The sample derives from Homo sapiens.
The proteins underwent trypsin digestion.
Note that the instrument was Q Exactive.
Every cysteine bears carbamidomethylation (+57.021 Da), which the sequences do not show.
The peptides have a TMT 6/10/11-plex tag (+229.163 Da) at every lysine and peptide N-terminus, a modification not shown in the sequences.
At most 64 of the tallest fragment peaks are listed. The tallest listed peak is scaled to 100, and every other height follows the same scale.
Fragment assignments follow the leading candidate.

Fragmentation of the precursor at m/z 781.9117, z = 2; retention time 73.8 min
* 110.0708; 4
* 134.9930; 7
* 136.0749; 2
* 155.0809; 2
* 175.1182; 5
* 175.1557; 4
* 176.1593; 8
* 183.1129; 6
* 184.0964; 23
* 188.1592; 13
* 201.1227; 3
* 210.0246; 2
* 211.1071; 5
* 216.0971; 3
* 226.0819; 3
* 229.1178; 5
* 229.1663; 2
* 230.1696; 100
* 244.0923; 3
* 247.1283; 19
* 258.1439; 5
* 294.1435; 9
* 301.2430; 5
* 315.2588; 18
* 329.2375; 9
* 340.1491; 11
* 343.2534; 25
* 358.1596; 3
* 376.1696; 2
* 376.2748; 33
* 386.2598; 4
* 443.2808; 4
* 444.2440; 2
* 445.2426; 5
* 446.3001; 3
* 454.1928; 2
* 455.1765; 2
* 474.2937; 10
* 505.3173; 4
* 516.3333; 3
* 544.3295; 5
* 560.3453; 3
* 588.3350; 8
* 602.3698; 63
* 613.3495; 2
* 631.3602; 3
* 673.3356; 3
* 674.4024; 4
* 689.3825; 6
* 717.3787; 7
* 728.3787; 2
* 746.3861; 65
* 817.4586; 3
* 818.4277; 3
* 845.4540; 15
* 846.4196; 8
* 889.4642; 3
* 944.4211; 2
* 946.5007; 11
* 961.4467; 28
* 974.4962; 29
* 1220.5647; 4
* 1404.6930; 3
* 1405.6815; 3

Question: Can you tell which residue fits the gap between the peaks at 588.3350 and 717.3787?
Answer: Gap: 129.0437 | Match: glutamate (E) | Residue mass: 129.0426

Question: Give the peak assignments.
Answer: 376.2748 y1; 505.3173 y2; 602.3698 y3; 1220.5647 y8; 343.2534 b1; 474.2937 b2; 588.3350 b3; 717.3787 b4; 846.4196 b5; 961.4467 b6; 944.4211 b6-NH3; 315.2588 a1; 446.3001 a2; 560.3453 a3; 689.3825 a4; 818.4277 a5; 230.1696 cleaved tag

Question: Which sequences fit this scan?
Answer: IMNEEDPEK (prob. 0.99)

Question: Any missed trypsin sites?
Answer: Zero missed sites.

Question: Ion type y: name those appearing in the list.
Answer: y1, y2, y3 and y8.